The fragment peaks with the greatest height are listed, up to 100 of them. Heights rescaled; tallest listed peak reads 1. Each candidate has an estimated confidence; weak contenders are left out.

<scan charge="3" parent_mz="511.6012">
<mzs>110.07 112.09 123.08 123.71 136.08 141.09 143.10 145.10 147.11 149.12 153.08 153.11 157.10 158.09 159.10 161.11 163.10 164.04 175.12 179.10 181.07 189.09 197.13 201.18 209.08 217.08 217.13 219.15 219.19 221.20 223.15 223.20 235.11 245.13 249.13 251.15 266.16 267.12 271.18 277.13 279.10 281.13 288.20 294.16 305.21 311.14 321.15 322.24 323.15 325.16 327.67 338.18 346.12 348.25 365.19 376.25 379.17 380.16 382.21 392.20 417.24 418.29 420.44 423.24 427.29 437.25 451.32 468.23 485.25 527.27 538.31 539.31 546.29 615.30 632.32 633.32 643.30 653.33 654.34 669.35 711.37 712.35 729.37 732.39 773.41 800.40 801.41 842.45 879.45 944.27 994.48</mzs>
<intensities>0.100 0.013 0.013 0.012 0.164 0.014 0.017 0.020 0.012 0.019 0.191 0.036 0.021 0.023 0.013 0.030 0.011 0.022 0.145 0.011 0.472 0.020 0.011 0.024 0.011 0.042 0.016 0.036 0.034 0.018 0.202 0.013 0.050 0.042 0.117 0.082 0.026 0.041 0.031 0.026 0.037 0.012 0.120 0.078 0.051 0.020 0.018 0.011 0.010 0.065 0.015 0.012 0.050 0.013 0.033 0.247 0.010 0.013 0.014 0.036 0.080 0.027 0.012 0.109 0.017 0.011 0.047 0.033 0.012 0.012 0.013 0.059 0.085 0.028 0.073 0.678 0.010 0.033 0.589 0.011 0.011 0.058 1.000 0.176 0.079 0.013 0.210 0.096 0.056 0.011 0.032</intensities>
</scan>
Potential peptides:
#1 [iTRAQ8plex]-AYDFVSQ[Deamidated]ELR | 99%
PTMs: an iTRAQ 8-plex tag on the N-terminus and deamidation on Q7 | Calculated monoisotopic mass: 1531.7825 Da | Explained intensity: 45% | Bond coverage: 9 of 9 | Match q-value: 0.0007 | Protein: Photosystem II D2 protein (psbD, A0T097) | Location: 294-303 | Observed mass: 1531.782 Da
Identified fragments:
  633.32 y5
  654.34 b3
  376.25 b1
  801.41 b4
  732.39 y6
  136.08 Imm-Y
  175.12 y1
  288.20 y2
  546.29 y4
  417.24 y3
  773.41 a4
  539.31 b2
  879.45 y7
  305.21 tag ion
  346.12 internal SQ[Deamidated]E
  217.08 internal SQ[Deamidated]
  279.10 internal YD
  994.48 y8
  271.18 y2-NH3
  615.30 y5-H2O
  158.09 y1-NH3
  189.09 internal SQ[Deamidated]-CO
  348.25 a1
  112.09 Imm-R-NH3

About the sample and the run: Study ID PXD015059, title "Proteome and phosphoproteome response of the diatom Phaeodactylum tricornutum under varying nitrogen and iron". The sample is from Phaeodactylum tricornutum. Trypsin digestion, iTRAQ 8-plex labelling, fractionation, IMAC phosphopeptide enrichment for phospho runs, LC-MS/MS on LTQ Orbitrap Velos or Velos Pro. Experimental condition: material: cells. Cleavage enzyme: trypsin. Note that the instrument was LTQ Orbitrap Velos.